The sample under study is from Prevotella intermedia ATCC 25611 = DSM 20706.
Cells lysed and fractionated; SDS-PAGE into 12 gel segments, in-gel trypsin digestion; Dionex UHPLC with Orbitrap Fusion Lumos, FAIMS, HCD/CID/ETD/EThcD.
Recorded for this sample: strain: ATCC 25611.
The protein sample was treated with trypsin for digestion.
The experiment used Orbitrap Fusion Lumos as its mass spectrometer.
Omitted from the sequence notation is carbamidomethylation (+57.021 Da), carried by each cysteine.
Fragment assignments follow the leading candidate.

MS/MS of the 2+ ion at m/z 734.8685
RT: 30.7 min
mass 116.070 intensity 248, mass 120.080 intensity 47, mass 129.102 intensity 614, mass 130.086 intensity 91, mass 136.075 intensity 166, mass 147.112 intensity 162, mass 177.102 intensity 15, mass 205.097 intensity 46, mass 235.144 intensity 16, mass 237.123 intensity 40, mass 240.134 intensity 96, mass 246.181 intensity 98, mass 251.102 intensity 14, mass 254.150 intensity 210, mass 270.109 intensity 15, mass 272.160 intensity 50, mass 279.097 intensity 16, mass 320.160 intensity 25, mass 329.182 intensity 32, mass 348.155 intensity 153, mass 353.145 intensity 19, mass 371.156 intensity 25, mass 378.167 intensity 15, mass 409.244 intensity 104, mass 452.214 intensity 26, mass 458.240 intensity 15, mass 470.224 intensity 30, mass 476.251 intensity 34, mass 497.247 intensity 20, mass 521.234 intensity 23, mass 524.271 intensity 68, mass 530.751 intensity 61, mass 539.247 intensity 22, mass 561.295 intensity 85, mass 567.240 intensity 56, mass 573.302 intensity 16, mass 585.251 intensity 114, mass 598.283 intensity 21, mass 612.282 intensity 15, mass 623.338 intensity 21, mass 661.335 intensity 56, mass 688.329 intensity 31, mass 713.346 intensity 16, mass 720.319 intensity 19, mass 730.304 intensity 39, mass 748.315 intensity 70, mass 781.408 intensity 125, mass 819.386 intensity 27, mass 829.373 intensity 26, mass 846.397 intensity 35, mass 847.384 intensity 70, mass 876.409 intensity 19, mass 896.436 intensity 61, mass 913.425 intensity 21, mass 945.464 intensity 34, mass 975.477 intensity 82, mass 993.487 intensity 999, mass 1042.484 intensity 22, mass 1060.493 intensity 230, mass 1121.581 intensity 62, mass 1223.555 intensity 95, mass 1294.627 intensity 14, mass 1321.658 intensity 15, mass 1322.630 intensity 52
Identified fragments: F immonium 120.080; y1-18 129.102; y1-17 130.086; Y immonium 136.075; y1 147.112; a2 177.102; b2 205.097; y2 246.181; int(DY-28) 251.102; int(E(me)K-18) 254.150; int(PDG) 270.109; int(E(me)K) 272.160; int(DY) 279.097; a3 320.160; int(GE(me)K) 329.182; b3 348.155; int(PDGT) 371.156; int(VDY) 378.167; y3 409.244; b4-18 458.240; int(PDGTV) 470.224; b4 476.251; y9^2 497.247; y4 524.271; b10^2 530.751; y10^2 561.295; b5 573.302; int(PDGTVD) 585.251; b11^2 612.282; y5 623.338; y12^2 661.335; b6 688.329; y7 781.408; b8-17 829.373; b8 846.397; y8 896.436; b9 945.464; y9-18 975.477; y9 993.487; b10-18 1042.484; b10 1060.493; y10 1121.581; b11 1223.555; a12 1294.627; y12 1321.658; b12 1322.630
Rank 1: FGE(me)KPDGTVDYVK - probable
Modifications: methylation on E3; Molecular formula: C67H101N15O22; Calculated mass: 1467.7246 Da; Share of listed intensity explained: 84%; Cleavages seen: 11 of 12; Stretches of unproven order: G7-T8